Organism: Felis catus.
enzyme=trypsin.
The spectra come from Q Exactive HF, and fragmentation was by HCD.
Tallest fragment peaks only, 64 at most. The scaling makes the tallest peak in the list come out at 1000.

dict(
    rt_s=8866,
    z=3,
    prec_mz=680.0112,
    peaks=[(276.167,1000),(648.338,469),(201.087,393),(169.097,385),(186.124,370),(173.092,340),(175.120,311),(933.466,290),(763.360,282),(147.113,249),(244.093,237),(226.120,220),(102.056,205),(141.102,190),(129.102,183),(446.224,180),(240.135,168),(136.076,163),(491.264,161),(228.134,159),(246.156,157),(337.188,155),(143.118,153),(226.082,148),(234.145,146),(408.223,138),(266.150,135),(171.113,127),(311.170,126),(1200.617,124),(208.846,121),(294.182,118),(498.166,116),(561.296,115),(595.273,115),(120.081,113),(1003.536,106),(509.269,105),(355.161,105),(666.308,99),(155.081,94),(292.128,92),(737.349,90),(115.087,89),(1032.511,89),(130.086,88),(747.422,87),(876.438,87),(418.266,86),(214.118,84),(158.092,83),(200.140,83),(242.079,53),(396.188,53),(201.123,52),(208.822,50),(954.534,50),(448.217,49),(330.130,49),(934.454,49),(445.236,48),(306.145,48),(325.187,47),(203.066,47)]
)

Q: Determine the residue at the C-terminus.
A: Arginine, symbol R.

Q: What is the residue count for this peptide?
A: Length: 21 residues.

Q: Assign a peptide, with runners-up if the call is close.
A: AEEPPAAATPAVGLDSGLDTR, 0.99

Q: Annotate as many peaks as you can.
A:
* 175.12 = y(1)+
* 276.17 = y(2)+
* 561.30 = y(5)+
* 648.34 = y(6)+
* 763.36 = y(7)+
* 876.44 = y(8)+
* 933.47 = y(9)+
* 1200.62 = y(12)+
* 201.09 = b(2)+
* 330.13 = b(3)+
* 595.27 = b(6)+
* 666.31 = b(7)+
* 737.35 = b(8)+
* 158.09 = y(1)-NH3+
* 173.09 = a(2)+
* 214.12 = internal AAA
* 228.13 = internal AVG
* 240.14 = internal PAA
* 266.15 = internal PPA
* 311.17 = internal PAAA
* 325.19 = internal PAVG
* 337.19 = internal PPAA
* 408.22 = internal PPAAA
* 509.27 = internal PPAAAT
* 102.06 = immonium E

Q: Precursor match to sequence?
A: The error is +5.1 ppm, given a calculated m/z of 680.0078.